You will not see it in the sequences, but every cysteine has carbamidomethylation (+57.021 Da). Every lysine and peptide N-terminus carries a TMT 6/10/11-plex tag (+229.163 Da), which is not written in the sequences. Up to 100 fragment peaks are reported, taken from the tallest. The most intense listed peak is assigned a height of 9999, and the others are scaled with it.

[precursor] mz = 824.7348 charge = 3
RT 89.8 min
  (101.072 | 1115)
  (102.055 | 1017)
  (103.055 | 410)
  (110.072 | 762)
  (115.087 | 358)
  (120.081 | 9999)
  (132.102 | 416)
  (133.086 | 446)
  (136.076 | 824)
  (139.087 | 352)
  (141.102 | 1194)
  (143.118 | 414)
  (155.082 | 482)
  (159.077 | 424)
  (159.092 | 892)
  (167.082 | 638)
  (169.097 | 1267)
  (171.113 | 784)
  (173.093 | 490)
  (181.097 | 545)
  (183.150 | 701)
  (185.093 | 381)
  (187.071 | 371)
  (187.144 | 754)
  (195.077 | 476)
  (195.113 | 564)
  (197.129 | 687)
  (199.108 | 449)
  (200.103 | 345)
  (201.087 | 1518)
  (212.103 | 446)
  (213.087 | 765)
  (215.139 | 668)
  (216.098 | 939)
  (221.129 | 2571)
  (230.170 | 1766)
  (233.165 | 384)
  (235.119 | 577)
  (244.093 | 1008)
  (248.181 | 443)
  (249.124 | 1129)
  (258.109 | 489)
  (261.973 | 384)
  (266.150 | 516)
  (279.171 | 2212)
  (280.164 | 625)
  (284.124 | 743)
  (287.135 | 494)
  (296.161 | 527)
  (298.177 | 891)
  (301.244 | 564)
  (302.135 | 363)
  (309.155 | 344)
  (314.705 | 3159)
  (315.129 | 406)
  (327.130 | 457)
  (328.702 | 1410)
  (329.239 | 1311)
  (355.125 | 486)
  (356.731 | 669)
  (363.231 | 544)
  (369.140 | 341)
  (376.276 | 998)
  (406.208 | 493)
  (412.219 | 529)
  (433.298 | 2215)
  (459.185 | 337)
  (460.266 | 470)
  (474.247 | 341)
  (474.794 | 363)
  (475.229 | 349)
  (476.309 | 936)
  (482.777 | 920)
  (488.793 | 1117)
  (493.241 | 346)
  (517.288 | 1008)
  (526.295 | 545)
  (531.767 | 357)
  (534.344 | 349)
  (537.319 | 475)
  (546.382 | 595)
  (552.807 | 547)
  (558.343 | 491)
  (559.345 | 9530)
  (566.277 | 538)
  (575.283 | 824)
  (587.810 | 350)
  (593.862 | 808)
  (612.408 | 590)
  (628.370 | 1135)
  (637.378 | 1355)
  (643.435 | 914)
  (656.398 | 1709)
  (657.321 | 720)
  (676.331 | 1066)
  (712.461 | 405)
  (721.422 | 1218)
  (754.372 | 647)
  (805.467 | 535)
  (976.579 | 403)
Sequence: VFT(+79.97)PPPNSASQAGDAETLTFI, high, 90%
Formula: C105[13C]4H168N24[15N]O38P
Bonds covered: 6 of 20
Source protein: Intraflagellar transport protein 46 homolog (Ift46, Q9DB07)
Organism: Mus musculus
Observed mass: 2471.183 Da
Order not fixed by the main ion series: P5-T19
Assigned peaks:
120.081	imm F
559.345	b3-H3PO4
279.171	y2
230.170	tag ion
656.398	b4-H3PO4
329.239	b1
101.072	imm Q
102.055	imm E
244.093	internal AGD
476.309	b2
284.124	internal AET-H2O
657.321	b3
754.372	b4
301.244	a1
287.135	internal ASQ
406.208	internal PPPN
132.102	y1
315.129	internal AGDA
302.135	internal AET
493.241	internal PPPNS
309.155	internal PPN

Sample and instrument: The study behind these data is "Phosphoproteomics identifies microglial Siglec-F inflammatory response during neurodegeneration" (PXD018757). The sample was prepared from Mus musculus. Experimental condition: method: TMT labelled, phosphopeptide enrichment, LC-MS/MS. Digestion was done with trypsin. Ions fragmented via HCD.